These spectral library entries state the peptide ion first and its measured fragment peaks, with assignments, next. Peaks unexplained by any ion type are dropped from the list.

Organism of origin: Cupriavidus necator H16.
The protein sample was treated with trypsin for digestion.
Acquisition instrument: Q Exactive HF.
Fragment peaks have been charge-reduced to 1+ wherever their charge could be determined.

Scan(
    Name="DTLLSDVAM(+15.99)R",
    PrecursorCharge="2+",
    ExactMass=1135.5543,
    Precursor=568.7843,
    m_z=np.array([175.118,189.087,199.071,217.082,312.156,330.165,428.261,492.259,630.322,694.316,743.400]),
    ab=np.array([28,57,44,87,100,27,32,22,94,73,49]),
    assignment=["y1","a2","b2-18","b2","b3-18","b3","y4-64","y4","y6-64","y6","y7-64"]
)
Match probability: 99%

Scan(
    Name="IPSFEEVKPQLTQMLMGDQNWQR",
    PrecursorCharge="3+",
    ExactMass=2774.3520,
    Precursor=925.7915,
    m_z=np.array([101.072,104.053,120.081,157.098,167.082,175.119,183.149,185.093,207.114,211.144,226.119,230.114,235.108,259.092,298.177,303.179,314.150,332.162,339.203,406.161,461.203,493.194,590.247,689.317,731.365,802.396,846.380,903.408,1034.447,1147.531,1278.561,1406.631,1507.661,1845.869]),
    ab=np.array([15,17,31,25,15,35,39,42,12,30,44,16,15,10,13,15,21,10,18,9,25,16,17,16,40,13,17,96,100,52,39,15,20,26]),
    assignment=["Q immonium","M immonium","F immonium","internal PS-28","internal PS-18","y1","a2","internal PS","internal SF-28","b2","internal PQ","internal TQ","internal SF","internal EE","b3","y2","internal PSF-18","internal PSF","internal PQL","internal FEE","internal PSFE","internal SFEE","internal PSFEE","internal PSFEEV","y5","b7","y6","y7","y8","y9","y10","y11","y12","y15"]
)
Match probability: 99%

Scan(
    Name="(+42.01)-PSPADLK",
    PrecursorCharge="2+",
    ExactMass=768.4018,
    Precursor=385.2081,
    m_z=np.array([112.076,129.102,130.086,140.070,141.102,147.113,157.097,169.098,185.093,199.108,209.092,227.103,242.186,260.197,284.124,371.157,375.226,397.209,446.263,543.314,630.348]),
    ab=np.array([100,21,10,1,2,21,3,2,2,12,9,7,3,18,22,6,3,2,1,10,5]),
    assignment=["a1","y1-18","y1-17","b1","internal PA-28","y1","internal SP-28","internal PA","internal SP","a2","b2-18","b2","y2-18","y2","internal PAD","internal SPAD","y3","internal PADL","y4","y5","y6"]
)
Match probability: 99%

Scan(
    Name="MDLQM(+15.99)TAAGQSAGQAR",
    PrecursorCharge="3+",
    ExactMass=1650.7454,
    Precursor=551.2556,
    m_z=np.array([101.071,104.053,115.087,129.066,131.082,141.066,143.082,145.097,158.093,159.077,173.093,175.119,186.088,219.080,229.129,231.081,242.151,246.157,247.075,249.090,257.125,320.128,360.160,374.214,414.208,431.237,488.221,502.275,589.306,635.252,717.367,736.303,757.361,774.388,807.341,845.429]),
    ab=np.array([61,44,11,49,19,7,8,7,11,16,10,44,42,9,7,9,14,16,31,10,15,7,9,6,10,90,11,67,100,5,10,6,12,30,6,22]),
    assignment=["Q immonium","M immonium","internal AA-28","internal AG","internal SA-28","internal SA-18","internal AA","internal TA-28","y1-17","internal SA","internal TA","y1","internal GQ","a2","y2-17","internal M(+15.99)T-18","internal LQ","y2","b2","internal M(+15.99)T","internal AGQ","internal M(+15.99)TA","b3","y3","y4-17","y4","b4","y5","y6","b5","y7","b6","y8-17","y8","b7","y9"]
)
Match probability: 99%

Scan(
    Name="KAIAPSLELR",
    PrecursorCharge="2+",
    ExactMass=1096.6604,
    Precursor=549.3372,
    m_z=np.array([101.108,175.119,182.129,183.114,271.177,288.203,295.214,313.225,384.259,714.417,785.448,898.535,969.570]),
    ab=np.array([28,58,22,18,19,35,21,20,23,100,39,50,29]),
    assignment=["a1","y1","b2-18","b2-17","y2-17","y2","b3-18","b3","b4","y6","y7","y8","y9"]
)
Match probability: 99%